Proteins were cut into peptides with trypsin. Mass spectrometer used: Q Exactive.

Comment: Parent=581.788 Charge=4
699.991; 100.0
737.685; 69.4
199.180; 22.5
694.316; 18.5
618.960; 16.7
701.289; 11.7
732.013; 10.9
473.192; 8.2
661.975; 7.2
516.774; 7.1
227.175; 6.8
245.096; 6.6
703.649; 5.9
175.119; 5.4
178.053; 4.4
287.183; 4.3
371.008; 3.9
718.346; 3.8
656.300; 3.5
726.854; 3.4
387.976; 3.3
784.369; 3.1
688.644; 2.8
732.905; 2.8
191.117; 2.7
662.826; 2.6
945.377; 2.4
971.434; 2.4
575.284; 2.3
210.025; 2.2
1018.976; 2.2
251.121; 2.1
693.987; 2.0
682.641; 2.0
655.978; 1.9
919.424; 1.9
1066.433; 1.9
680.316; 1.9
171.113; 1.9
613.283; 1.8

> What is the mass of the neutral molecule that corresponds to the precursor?
With 1.00728 as the proton mass, (m/z − 1.00728) × 4 = 2323.123 Da.

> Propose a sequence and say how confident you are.
ILNEMRDQYEQMAEKNRR (0.99)

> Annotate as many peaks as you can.
175.119,y1
287.183,y4²⁺
516.774,y8²⁺
662.826,y10²⁺
726.854,y11²⁺
784.369,y12²⁺
575.284,y13³⁺
618.960,y14³⁺
661.975,y15³⁺
699.991,y16³⁺
737.685,y17³⁺
227.175,b2
718.346,y11-NH3²⁺
919.424,y14-NH3²⁺
199.180,a2

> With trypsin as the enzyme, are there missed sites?
The chain stayed uncut after R6, K15 and R17, which makes 3.

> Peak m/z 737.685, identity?
Assignment for m/z 737.685: y17³⁺, i.e. the last 17 residues (LNEMRDQYEQMAEKNRR), charge 3+.

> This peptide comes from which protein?
Keratin, type I cytoskeletal 16 (KRT16, P08779, Homo sapiens), residues 285 to 302; number of other genes with the same peptide: 2.